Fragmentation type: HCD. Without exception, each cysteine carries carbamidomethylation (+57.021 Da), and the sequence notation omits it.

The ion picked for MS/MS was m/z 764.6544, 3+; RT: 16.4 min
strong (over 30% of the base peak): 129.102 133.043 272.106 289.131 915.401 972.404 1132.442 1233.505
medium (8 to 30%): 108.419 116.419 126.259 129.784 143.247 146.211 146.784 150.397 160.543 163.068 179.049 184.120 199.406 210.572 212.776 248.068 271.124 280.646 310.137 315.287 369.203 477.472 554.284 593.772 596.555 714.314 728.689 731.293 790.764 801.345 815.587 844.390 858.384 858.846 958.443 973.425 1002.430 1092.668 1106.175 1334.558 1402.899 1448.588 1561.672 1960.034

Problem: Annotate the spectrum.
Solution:
133.043 → a1+
271.124 → b2-H2O+
272.106 → b2-NH3+
289.131 → b2+
369.203 → y3+
554.284 → y5+
714.314 → y6+
731.293 → b6+
801.345 → y7+
844.390 → b7+
858.384 → y8+
915.401 → y9+
958.443 → b8+
972.404 → y10+
1002.430 → y19++
1132.442 → y11+
1233.505 → y12+
1334.558 → y13+
1448.588 → y14+
1561.672 → y15+

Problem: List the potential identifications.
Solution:
  CKPCGQLNTTCGGGSCGQGRH (confidence 98%)

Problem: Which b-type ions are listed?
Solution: b2, b6, b7 and b8.